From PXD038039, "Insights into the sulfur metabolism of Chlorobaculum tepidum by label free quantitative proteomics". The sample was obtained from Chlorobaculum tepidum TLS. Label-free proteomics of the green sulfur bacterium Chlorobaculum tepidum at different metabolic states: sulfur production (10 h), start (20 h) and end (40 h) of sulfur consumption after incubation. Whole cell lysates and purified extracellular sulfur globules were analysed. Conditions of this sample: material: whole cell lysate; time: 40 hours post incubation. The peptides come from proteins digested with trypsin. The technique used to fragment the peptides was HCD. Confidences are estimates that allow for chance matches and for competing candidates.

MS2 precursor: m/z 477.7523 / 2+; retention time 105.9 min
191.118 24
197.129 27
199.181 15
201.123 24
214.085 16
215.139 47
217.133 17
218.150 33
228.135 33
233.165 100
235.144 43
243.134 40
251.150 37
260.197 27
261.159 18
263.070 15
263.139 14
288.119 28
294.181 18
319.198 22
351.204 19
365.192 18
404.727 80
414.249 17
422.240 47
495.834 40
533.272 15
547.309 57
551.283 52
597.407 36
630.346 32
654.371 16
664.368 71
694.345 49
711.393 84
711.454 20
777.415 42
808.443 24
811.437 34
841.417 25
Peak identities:
ion	m/z
y2-NH3+	201.12
y2+	218.15
a2+	233.17
b2+	261.16
y3+	319.20
y5+	547.31
y6-CH4SO+	630.35
y6+	694.35
y7-CH4SO+	777.42
y7+	841.42
Assignment: LFM[Oxidation]DITAK [99%]
Mods: oxidation on M3; Calculated monoisotopic mass: 953.4892 Da; Error: +0.9 ppm; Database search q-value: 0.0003; Organism: Chlorobaculum tepidum
Probable second peptide in the scan: AAFLEAGFK, 2+, precursor 477.26. Ions: y2+ 294.18, y3+ 351.20, y4+ 422.24, y5+ 551.28, y6+ 664.37, y7+ 811.44